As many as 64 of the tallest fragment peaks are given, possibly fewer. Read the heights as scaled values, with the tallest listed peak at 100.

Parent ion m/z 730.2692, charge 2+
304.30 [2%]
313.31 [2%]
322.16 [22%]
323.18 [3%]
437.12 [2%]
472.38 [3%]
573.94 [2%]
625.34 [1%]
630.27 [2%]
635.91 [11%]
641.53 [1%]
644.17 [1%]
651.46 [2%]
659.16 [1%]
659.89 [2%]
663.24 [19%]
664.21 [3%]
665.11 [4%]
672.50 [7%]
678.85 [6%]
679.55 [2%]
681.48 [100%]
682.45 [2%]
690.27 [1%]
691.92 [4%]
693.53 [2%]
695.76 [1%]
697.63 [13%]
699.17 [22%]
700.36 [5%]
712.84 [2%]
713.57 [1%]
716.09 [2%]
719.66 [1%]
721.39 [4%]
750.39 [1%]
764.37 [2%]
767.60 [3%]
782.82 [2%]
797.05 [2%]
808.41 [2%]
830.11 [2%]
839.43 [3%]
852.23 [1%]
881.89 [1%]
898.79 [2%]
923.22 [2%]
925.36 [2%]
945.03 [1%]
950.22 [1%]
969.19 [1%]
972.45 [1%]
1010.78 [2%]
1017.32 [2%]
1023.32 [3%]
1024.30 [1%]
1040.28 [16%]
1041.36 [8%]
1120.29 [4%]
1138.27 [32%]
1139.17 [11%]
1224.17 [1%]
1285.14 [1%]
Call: [Gln->pyro-Glu]-QSDRC[Carbamidomethyl]S[Phospho]PEDFR (0.98)
Mods: cyclisation to pyroglutamate on the N-terminus, carbamidomethylation on C5 and phosphorylation on S6
Chemical formula: C55H83N18O25PS
Calculated monoisotopic mass: 1458.5235 Da
Mass error: +0.2 ppm
Backbone bonds with an ion: 3 of 10
Protein: RNA-binding protein 12B-B (Rbm12b2, Q66JV4)
Location: 550-560
Species: Mus musculus
Neutral mass: 1458.524 Da
Annotated peaks:
304.30 [2%] (unassigned)
313.31 [2%] (unassigned)
322.16 [22%] (y2)
323.18 [3%] (unassigned)
437.12 [2%] (unassigned)
472.38 [3%] (unassigned)
573.94 [2%] (unassigned)
625.34 [1%] (unassigned)
630.27 [2%] (unassigned)
635.91 [11%] (unassigned)
641.53 [1%] (unassigned)
644.17 [1%] (unassigned)
651.46 [2%] (unassigned)
659.16 [1%] (unassigned)
659.89 [2%] (unassigned)
663.24 [19%] (y5)
664.21 [3%] (y5 isotope)
665.11 [4%] (unassigned)
672.50 [7%] (unassigned)
678.85 [6%] (unassigned)
679.55 [2%] (unassigned)
681.48 [100%] (precursor-H3PO4++)
682.45 [2%] (unassigned)
690.27 [1%] (unassigned)
691.92 [4%] (unassigned)
693.53 [2%] (unassigned)
695.76 [1%] (unassigned)
697.63 [13%] (unassigned)
699.17 [22%] (b6-H3PO4)
700.36 [5%] (b6-H3PO4 isotope)
712.84 [2%] (unassigned)
713.57 [1%] (unassigned)
716.09 [2%] (unassigned)
719.66 [1%] (unassigned)
721.39 [4%] (precursor-H2O++)
750.39 [1%] (unassigned)
764.37 [2%] (unassigned)
767.60 [3%] (unassigned)
782.82 [2%] (unassigned)
797.05 [2%] (b6)
808.41 [2%] (unassigned)
830.11 [2%] (unassigned)
839.43 [3%] (unassigned)
852.23 [1%] (unassigned)
881.89 [1%] (unassigned)
898.79 [2%] (unassigned)
923.22 [2%] (unassigned)
925.36 [2%] (b8-H3PO4)
945.03 [1%] (unassigned)
950.22 [1%] (unassigned)
969.19 [1%] (unassigned)
972.45 [1%] (unassigned)
1010.78 [2%] (unassigned)
1017.32 [2%] (unassigned)
1023.32 [3%] (b8)
1024.30 [1%] (b8 isotope)
1040.28 [16%] (b9-H3PO4)
1041.36 [8%] (b9-H3PO4 isotope)
1120.29 [4%] (b9-H2O)
1138.27 [32%] (b9)
1139.17 [11%] (b9 isotope)
1224.17 [1%] (unassigned)
1285.14 [1%] (unassigned)

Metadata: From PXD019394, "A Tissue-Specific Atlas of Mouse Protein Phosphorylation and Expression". Material from Mus musculus was analysed. The sample: run type: fraction series; material: testis; extract: phosphopeptides, SCX-IMAC enrichment; fraction: 10. Proteins were proteolysed with trypsin. MS instrument: LTQ Orbitrap | fragmentation: CID. Expect fragment mass errors of up to 0.5 m/z.